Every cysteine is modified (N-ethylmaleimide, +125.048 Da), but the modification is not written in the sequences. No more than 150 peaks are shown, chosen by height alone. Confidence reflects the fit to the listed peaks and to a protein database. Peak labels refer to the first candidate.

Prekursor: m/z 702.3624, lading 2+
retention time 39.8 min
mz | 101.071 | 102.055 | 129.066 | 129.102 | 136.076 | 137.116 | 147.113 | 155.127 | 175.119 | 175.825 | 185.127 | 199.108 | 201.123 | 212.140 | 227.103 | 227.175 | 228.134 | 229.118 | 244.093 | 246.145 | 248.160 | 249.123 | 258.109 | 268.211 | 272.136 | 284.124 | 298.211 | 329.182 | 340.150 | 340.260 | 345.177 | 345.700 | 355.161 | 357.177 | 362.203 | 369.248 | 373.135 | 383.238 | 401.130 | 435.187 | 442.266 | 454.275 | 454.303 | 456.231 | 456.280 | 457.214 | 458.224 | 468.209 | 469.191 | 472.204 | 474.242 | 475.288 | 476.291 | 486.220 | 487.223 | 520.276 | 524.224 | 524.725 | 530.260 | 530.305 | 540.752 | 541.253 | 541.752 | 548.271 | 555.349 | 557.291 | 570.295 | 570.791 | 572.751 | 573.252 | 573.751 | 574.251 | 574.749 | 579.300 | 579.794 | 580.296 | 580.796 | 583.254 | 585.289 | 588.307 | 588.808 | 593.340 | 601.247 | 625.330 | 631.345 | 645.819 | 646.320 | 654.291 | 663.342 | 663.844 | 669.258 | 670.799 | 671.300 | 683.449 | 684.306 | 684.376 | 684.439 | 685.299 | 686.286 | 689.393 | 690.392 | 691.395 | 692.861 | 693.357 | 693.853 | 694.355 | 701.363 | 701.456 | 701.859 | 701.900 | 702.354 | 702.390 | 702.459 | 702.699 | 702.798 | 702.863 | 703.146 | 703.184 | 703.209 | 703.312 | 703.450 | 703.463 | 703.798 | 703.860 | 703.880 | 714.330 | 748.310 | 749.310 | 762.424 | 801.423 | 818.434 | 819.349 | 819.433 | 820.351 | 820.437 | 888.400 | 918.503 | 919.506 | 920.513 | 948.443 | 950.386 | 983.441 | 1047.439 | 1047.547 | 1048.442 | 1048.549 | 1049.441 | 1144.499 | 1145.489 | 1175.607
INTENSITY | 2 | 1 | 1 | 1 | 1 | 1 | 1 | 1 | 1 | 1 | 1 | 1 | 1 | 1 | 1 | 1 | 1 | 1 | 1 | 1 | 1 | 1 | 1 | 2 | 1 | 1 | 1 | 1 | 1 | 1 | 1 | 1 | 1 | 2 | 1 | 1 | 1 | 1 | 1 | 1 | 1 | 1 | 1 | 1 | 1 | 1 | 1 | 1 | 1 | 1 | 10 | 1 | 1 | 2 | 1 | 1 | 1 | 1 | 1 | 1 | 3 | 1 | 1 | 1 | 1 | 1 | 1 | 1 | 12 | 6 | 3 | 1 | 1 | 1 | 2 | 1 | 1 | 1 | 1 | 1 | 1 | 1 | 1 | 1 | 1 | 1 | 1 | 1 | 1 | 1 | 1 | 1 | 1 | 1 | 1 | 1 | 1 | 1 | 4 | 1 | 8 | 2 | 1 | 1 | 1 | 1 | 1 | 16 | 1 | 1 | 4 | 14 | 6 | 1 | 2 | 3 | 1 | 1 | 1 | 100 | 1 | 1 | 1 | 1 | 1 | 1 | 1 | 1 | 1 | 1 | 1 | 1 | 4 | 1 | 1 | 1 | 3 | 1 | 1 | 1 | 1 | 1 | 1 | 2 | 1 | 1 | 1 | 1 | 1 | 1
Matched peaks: Imm-Q 101.071, Imm-E 102.055, y1 185.127, a2 201.123, b2 229.118, y2 298.211, a3 329.182, b3-NH3 340.150, y6++ 345.700, b3 357.177, y3 369.248, internal DQE 373.135, y4 456.280, a4 458.224, b4-H2O 468.209, b4-NH3 469.191, internal DQEV 472.204, b4 486.220, b4 13C 487.223, a5 557.291, y10-H2O++ 579.300, y10-NH3++ 579.794, y10-NH3++ 13C 580.296, y10-NH3++ 13C2 580.796, b5 585.289, y10++ 588.307, y10++ 13C 588.808, y5 593.340, y11++ 645.819, y11++ 13C 646.320, y6 690.392, y6 13C 691.395, parent-H2O++ 693.357, parent-H2O++ 13C 693.853, parent-H2O++ 13C2 694.355, b6 714.330, y7-H2O 801.423, y7 819.433, y7 13C 820.437, y8 918.503, y8 13C 919.506, y8 13C2 920.513, b8 948.443, y9 1047.547, y9 13C 1048.549, y10 1175.607
First choice: LDQEVEPHSALR[+10.0083] (confident)
Modifications: a heavy SILAC label on R12
Chemical formula: C53[13C]6H96N14[15N]4O21
Intensity explained: 18%
Cleavages seen: 11 of 11
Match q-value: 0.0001
Measured neutral mass: 1402.710 Da

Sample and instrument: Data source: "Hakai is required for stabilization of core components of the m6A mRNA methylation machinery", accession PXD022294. Material from Drosophila melanogaster was analysed. Sample details: strain: S2R+; material: cells; silac mix: Hakai knockdown (heavy) vs lacZ control knockdown (light), forward. Digested with trypsin. Spectra were recorded on Q Exactive Plus using HCD fragmentation.